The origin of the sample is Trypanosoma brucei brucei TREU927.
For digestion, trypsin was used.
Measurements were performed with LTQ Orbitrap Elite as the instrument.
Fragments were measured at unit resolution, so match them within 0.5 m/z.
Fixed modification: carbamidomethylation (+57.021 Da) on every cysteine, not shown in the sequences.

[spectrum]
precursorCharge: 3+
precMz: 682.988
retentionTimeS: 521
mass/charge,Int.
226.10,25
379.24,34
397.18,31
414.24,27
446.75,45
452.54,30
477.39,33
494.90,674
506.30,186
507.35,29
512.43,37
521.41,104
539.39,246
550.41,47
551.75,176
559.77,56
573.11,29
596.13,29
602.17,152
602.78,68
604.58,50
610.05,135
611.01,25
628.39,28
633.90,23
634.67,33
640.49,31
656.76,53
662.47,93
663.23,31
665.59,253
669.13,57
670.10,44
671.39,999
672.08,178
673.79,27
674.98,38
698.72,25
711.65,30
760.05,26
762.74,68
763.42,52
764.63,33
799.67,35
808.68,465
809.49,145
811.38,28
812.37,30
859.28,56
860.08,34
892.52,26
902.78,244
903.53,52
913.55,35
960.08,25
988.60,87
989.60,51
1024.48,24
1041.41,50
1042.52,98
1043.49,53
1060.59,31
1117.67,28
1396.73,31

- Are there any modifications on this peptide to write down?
  None to report.

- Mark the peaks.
  506.30 = y(4), 763.42 = y(6), 988.60 = y(8), 494.90 = y(8)^2, 1117.67 = y(9), 610.05 = y(10)^2, 760.05 = y(12)^2, 808.68 = y(13)^2, 539.39 = y(13)^3, 902.78 = y(15)^2, 602.17 = y(15)^3, 960.08 = y(16)^2, 226.10 = b(2)-H2O, 414.24 = b(4)-H2O, 812.37 = b(7)-NH3, 1041.41 = b(9)-H2O, 1042.52 = b(9)-NH3, 521.41 = b(9)-H2O^2, 507.35 = y(4) 13C, 989.60 = y(8) 13C, 1043.49 = b(9)-NH3 13C

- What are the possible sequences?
  QDSTPYHTEPQEKPAYR, probability 99%